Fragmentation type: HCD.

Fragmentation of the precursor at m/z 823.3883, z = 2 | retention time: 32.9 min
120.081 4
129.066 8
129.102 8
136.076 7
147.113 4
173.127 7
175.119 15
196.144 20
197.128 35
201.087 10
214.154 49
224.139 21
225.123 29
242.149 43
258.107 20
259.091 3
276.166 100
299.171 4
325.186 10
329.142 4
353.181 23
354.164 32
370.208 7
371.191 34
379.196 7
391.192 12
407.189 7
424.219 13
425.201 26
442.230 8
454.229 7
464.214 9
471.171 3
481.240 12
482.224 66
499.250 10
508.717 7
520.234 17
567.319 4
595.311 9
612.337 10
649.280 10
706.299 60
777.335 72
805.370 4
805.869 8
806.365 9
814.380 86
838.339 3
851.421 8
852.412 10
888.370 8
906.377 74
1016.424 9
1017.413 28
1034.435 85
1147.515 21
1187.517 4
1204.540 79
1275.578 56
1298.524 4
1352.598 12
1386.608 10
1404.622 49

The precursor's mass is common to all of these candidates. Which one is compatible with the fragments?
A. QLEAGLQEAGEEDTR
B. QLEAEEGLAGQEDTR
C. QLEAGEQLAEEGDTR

A

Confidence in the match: firm
Matched peaks:
mz,ion
129.066,internal AG
175.119,y1
201.087,internal EA
214.154,a2
224.139,b2-18
225.123,b2-17
242.149,b2
258.107,internal QE
259.091,internal EE
276.166,y2
299.171,internal GLQ
329.142,internal QEA
353.181,b3-18
354.164,b3-17
370.208,internal AGLQ
371.191,b3
391.192,y3
424.219,b4-18
425.201,b4-17
442.230,b4
481.240,b5-18
482.224,b5-17
499.250,b5
508.717,y9-18^2
520.234,y4
595.311,b6-17
612.337,b6
649.280,y5
706.299,y6
777.335,y7
814.380,parent-18^2
851.421,b8-18
852.412,b8-17
888.370,y8-18
906.377,y8
1016.424,y9-18
1017.413,y9-17
1034.435,y9
1147.515,y10
1187.517,y11-17
1204.540,y11
1275.578,y12
1352.598,b13-18
1386.608,y13-18
1404.622,y13